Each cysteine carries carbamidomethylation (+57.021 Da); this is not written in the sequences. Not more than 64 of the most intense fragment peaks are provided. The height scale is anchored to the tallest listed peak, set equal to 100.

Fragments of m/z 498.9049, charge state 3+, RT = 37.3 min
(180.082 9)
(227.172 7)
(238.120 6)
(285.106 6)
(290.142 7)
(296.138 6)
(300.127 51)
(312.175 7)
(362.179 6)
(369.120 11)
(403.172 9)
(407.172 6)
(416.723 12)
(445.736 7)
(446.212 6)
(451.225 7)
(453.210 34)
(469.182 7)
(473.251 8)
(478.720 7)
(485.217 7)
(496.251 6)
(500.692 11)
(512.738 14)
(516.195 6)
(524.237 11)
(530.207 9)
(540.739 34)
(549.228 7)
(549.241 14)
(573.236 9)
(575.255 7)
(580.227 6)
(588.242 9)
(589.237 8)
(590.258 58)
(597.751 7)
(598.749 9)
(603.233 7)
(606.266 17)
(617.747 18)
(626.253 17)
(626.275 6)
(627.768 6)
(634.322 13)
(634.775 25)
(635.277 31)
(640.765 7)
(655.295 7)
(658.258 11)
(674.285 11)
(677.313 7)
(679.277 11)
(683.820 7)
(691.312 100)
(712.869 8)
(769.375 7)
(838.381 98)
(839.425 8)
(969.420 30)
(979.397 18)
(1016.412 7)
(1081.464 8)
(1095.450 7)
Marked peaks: 227.172 b2 | 290.142 y2 | 300.127 int. GNQ | 407.172 int. QMF | 453.210 y3 | 485.217 y7(2+) | 540.739 y8-NH3(2+) | 549.241 y8(2+) | 573.236 y4-NH3 | 590.258 y4 | 597.751 y9-NH3(2+) | 606.266 y9(2+) | 626.253 y10-NH3(2+) | 634.775 y10(2+) | 635.277 y10(2+) M+1 | 674.285 y5-NH3 | 691.312 y5 | 838.381 y6 | 969.420 y7
Ranked matches: {"ILGNQMFTHYDR": 0.99}
Mods: none; Theoretical neutral mass: 1493.7085 Da; Precursor mass error: -10.5 ppm; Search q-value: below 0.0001; Source protein: Clathrin heavy chain 1 (CLTC, Q00610); Organism: Homo sapiens; Measured neutral mass: 1493.693 Da

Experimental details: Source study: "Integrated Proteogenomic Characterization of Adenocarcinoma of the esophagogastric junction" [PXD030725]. Sample: Homo sapiens. Sample details: material: esophagogastric junction tissue. Protein cleavage by trypsin. Measurements were performed with autoflex as the instrument.